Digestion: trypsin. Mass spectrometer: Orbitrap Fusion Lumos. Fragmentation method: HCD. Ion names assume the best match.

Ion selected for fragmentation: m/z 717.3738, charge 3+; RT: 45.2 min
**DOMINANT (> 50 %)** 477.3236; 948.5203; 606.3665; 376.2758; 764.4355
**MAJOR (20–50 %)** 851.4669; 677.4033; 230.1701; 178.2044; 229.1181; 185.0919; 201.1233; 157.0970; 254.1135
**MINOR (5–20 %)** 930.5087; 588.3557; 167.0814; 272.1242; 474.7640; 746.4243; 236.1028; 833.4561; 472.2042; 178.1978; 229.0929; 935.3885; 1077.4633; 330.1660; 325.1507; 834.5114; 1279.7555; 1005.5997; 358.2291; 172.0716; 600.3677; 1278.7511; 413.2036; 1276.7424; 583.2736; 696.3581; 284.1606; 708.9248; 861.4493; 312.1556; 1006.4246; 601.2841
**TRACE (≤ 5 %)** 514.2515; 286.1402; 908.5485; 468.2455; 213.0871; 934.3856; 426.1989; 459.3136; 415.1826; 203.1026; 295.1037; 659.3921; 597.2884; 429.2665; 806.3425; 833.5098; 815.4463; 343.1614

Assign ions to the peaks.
{"376.28": "y1 +K(+229.16)", "477.32": "y2 +T", "606.37": "y3 +E", "677.40": "y4 +A", "764.44": "y5 +S", "851.47": "y6 +S", "948.52": "y7 +P", "474.76": "y7 2+", "229.12": "b2 +VE", "330.17": "b3 +T", "459.31": "y2-H2O", "588.36": "y3-H2O", "659.39": "y4-H2O", "746.42": "y5-H2O", "833.46": "y6-H2O", "930.51": "y7-H2O", "312.16": "b3-H2O", "413.20": "b4-H2O", "514.25": "b5-H2O", "601.28": "b6-H2O", "201.12": "a2", "157.10": "internal-PS-CO", "167.08": "internal-PS-H2O", "172.07": "internal-NG", "185.09": "internal-PS", "203.10": "internal-TT", "229.09": "internal-NGG", "254.11": "internal-PSS-H2O", "272.12": "internal-PSS", "343.16": "internal-PSSA", "472.20": "internal-PSSAE", "230.17": "cleaved tag"}

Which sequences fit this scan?
VETTTSLENGGLPSSAETK(+229.16)
Match confidence: 99%